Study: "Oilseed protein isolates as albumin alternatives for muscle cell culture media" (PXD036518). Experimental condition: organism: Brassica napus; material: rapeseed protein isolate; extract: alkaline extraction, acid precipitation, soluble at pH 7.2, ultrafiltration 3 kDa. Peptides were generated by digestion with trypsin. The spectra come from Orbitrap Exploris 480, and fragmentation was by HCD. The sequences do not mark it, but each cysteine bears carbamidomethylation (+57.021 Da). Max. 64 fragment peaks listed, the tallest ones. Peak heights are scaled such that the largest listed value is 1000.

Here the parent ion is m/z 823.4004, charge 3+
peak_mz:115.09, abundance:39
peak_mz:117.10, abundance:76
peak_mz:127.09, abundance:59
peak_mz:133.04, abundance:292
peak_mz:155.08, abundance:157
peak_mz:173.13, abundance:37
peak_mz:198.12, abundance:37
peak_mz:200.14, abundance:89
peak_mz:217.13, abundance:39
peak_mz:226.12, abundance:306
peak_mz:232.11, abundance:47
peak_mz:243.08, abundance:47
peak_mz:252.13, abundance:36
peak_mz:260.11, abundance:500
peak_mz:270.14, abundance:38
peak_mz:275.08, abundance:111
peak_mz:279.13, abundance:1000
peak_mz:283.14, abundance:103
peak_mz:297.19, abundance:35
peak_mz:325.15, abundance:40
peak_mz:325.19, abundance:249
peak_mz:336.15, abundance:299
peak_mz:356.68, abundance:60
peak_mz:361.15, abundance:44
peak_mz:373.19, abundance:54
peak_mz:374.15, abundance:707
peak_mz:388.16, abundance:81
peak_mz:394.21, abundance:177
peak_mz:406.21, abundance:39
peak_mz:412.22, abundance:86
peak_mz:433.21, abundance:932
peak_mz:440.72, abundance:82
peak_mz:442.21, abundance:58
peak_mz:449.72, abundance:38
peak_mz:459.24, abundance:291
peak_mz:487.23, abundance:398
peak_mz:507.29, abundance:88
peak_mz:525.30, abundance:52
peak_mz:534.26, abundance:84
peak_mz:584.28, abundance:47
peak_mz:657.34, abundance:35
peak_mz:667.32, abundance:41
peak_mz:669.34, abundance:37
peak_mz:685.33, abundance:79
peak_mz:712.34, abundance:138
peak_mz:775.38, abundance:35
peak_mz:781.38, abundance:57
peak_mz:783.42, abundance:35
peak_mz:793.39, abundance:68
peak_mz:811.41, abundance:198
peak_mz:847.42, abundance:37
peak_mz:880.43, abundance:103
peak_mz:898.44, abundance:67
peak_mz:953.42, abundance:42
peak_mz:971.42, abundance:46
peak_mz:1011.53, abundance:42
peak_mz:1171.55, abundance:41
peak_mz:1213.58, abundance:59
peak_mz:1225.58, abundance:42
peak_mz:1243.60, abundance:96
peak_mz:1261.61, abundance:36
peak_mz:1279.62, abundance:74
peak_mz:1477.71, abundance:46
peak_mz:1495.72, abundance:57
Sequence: VCNIPQVSICPFQK[Hex]TTPGPY [good, 90%]
Mods: a hexose on K14; Error: +1.2 ppm; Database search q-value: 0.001; Observed mass: 2467.179 Da
Fragment annotation: 127.09 -> int(PG-CO) | 133.04 -> immonium C(cam) | 155.08 -> int(PG) | 198.12 -> int(PQ-CO) | 226.12 -> int(PQ) | 232.11 -> a2 | 252.13 -> int(PGP) | 260.11 -> b2 | 275.08 -> int(CN) | 279.13 -> y2 | 325.19 -> int(NIP) | 336.15 -> y3 | 361.15 -> int(SIC) | 373.19 -> int(PFQ) | 374.15 -> b3 | 388.16 -> int(CNI) | 412.22 -> int(PQVS) | 433.21 -> y4 | 459.24 -> a4 | 487.23 -> b4 | 525.30 -> int(PQVSI) | 534.26 -> y5 | 584.28 -> b5 | 685.33 -> int(PQVSIC) | 712.34 -> b6 | 783.42 -> a7 | 811.41 -> b7 | 880.43 -> b8-H2O | 898.44 -> b8 | 1011.53 -> b9 | 1171.55 -> b10 | 1279.62 -> y10-H2O